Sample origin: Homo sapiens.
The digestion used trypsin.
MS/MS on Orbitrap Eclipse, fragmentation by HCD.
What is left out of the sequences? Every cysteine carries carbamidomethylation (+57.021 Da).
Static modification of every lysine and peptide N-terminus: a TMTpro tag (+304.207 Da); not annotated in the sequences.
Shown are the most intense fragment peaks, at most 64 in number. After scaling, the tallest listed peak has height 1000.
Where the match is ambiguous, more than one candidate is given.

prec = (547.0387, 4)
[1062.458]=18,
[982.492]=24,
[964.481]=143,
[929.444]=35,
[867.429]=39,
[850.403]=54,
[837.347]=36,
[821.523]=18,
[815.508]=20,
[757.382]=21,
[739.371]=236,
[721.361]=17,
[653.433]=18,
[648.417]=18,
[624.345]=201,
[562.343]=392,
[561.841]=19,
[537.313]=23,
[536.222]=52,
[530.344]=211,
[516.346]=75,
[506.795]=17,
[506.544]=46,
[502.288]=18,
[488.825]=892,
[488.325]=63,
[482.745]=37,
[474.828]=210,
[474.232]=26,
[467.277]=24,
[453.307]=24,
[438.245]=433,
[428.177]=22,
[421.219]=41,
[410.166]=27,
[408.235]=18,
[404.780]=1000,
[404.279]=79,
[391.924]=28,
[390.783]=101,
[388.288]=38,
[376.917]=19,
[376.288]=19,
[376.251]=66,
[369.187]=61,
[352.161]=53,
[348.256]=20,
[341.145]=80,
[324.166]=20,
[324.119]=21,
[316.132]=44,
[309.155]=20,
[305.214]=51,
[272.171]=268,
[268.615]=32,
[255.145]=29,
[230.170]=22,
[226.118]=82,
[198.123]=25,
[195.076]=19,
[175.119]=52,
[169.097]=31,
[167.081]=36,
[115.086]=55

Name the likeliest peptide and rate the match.
AKPAM(ox)PQDSVPS(ph)PR
Confidence: very high
Not ruled out: n/a

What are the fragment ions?
| m/z | ion |
|---|---|
| 175.119 | y1 |
| 272.171 | y2 |
| 536.222 | y4 |
| 268.615 | y4^2 |
| 837.347 | y7 |
| 1062.458 | y9 |
| 376.251 | b1 |
| 404.780 | b2^2 |
| 453.307 | b3^2 |
| 488.825 | b4^2 |
| 562.343 | b5^2 |
| 255.145 | y2-NH3 |
| 438.245 | y4-H3PO4 |
| 537.313 | y5-H3PO4 |
| 624.345 | y6-H3PO4 |
| 739.371 | y7-H3PO4 |
| 867.429 | y8-H3PO4 |
| 964.481 | y9-H3PO4 |
| 482.745 | y9-H3PO4^2 |
| 348.256 | a1 |
| 169.097 | int. PA |
| 198.123 | int. PQ-CO |
| 226.118 | int. PQ |
| 316.132 | int. PAM(ox) |
| 341.145 | int. PQD |
| 428.177 | int. PQDS |
| 305.214 | cleaved tag |

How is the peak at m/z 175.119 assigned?
The peak at m/z 175.119 is the ion y1, which here means the last residue (R), charge 1+.

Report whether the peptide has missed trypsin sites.
No missed cleavages.